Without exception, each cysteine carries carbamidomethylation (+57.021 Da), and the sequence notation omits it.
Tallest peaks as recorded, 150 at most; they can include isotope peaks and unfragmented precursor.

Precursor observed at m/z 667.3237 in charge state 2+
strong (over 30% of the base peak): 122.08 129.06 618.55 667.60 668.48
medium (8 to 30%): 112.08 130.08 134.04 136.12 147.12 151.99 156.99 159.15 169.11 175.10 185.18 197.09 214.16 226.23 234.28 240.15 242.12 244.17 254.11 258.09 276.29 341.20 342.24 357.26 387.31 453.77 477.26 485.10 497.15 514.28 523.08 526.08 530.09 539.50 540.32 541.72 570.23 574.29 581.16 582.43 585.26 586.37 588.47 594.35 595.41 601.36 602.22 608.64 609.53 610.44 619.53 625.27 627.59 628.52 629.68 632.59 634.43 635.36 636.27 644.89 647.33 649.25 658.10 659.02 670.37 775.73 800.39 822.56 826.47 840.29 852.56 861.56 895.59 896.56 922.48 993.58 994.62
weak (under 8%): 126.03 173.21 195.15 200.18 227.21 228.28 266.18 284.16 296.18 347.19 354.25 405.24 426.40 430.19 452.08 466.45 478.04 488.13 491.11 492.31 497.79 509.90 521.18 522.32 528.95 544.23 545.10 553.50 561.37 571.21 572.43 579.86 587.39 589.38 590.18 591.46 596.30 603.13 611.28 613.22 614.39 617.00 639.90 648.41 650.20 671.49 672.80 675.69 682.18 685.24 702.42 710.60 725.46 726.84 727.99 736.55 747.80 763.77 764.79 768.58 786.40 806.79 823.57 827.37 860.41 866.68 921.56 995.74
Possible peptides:
1. GALIVS[Phospho]DADAPPK: more likely than not
Observed mass: 1332.633 Da
Identified fragments: 147.12 is y(1)+, 244.17 is y(2)+, 341.20 is y(3)+, 129.06 is b(2)+, 242.12 is b(3)+, 922.48 is b(9)+, 993.58 is b(10)+, 895.59 is b(10)-H3PO4+, 214.16 is a(3)+, 618.55 is prec-H3PO4++, 896.56 is b(10)-H3PO4+ iso1

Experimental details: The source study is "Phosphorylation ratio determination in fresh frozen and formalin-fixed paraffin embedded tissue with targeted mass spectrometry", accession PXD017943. Sample from Homo sapiens. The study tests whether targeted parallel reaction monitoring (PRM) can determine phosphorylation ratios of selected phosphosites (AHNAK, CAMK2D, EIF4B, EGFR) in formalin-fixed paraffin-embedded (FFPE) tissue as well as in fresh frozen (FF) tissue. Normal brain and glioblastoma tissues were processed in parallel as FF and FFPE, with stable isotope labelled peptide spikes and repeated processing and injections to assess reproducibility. Sample details: material: formalin-fixed paraffin-embedded brain tissue; clinical group: normal brain. Recorded on Orbitrap Fusion Lumos. Fragment m/z values are accurate only to about 0.5.